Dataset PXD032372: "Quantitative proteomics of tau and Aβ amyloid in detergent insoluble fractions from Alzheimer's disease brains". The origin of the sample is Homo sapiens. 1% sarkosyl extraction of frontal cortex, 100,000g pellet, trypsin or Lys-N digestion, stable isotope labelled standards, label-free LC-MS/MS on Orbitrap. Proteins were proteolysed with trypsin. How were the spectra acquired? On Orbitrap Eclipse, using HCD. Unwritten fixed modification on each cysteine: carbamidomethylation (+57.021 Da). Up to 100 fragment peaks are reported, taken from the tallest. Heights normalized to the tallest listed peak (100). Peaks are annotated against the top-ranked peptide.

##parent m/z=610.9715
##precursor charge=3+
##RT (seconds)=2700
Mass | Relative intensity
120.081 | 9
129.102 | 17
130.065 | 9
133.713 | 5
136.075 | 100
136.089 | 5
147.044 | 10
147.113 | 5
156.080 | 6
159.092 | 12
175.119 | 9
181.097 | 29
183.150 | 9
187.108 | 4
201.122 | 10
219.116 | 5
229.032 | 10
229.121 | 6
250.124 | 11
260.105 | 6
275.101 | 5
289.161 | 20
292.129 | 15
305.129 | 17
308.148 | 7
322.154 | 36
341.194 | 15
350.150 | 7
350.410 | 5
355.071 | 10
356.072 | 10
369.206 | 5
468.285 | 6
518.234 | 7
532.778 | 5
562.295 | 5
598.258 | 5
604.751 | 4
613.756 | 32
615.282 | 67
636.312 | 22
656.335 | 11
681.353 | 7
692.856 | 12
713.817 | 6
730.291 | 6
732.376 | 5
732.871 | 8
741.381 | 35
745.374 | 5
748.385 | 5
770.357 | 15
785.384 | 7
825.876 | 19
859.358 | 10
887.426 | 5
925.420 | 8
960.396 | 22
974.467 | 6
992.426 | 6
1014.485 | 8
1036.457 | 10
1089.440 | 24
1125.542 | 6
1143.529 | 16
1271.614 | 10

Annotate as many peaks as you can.
147.113 = y1 +K; 341.194 = y3 +HG; 656.335 = y6 +SID; 785.384 = y7 +E; 1014.485 = y9 +QT; 1143.529 = y10 +E; 1271.614 = y11 +K; 636.312 = y11^2; 692.856 = y12^2 +L; 741.381 = y13^2 +P; 350.150 = b2 +WY; 129.102 = y1-H2O; 187.108 = y2-NH3; 732.376 = y13-H2O^2; 732.871 = y13-NH3^2; 322.154 = a2; 136.075 = imm. Y; 159.092 = imm. W

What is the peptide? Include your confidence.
{"WYPLKEQTESIDHGK": 0.99}
Probably mixed in: YQLSIHETEDPNDNR, charge 3, m/z 610.95; its peaks: 175.119 = y1; 289.161 = y2; 292.129 = b2; 518.234 = y4; 615.282 = y5; 859.358 = y7; 960.396 = y8; 1089.440 = y9